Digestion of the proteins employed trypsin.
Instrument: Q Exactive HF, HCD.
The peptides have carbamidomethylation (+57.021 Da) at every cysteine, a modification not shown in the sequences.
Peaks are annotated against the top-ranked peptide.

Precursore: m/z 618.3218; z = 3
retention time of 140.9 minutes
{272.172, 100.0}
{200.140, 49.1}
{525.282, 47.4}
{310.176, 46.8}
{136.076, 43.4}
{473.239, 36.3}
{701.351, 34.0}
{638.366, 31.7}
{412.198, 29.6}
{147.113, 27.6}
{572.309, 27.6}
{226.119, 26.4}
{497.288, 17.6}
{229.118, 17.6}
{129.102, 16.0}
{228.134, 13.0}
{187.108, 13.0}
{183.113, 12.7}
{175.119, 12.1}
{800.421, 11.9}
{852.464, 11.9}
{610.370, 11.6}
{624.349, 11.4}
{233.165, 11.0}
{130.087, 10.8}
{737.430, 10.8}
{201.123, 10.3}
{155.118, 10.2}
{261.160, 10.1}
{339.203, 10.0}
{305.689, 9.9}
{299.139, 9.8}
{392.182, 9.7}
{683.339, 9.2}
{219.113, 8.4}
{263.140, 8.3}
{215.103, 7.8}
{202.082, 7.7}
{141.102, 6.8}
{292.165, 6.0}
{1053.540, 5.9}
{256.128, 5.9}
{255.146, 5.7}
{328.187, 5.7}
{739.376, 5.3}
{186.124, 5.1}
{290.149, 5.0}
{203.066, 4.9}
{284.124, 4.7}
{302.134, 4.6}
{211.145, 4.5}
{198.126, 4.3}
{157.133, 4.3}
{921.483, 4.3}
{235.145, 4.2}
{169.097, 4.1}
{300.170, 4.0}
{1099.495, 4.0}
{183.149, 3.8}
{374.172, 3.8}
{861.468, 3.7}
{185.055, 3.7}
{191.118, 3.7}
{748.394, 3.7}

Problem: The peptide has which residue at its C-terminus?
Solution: K, that is, lysine.

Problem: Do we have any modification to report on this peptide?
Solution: The answer is no.

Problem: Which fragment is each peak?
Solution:
147.11 → y1
310.18 → y2
473.24 → y3
572.31 → y4
701.35 → y5
800.42 → y6
211.15 → b2
339.20 → b3
525.28 → b4
638.37 → b5
737.43 → b6
852.46 → b7
1053.54 → b9
129.10 → y1-18
130.09 → y1-17
292.17 → y2-18
683.34 → y5-18
1099.50 → y9-17
921.48 → b8-18
183.15 → a2
497.29 → a4
610.37 → a5
185.06 → int DS-18
187.11 → int VD-28
198.13 → int PQ-28
201.12 → int VE-28
202.08 → int SN
203.07 → int DS
215.10 → int VD
226.12 → int PQ
229.12 → int VE
235.15 → int VY-28
263.14 → int VY
284.12 → int VDS-18
300.17 → int WI
302.13 → int VDS
328.19 → int IVD
374.17 → int EVY-18
392.18 → int EVY
412.20 → int PQW
624.35 → int PQWIV
739.38 → int PQWIVD
136.08 → Imm-Y

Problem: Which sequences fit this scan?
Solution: IPQWIVDSNVEVYYK [confident, 99%]

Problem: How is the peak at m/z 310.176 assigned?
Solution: The ion observed at m/z 310.176 is y2. It represents the last 2 residues (YK), charge 1+.

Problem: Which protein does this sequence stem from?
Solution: Vitellogenin-6 (vit-6, P18948, Caenorhabditis elegans), residues 1032 to 1046.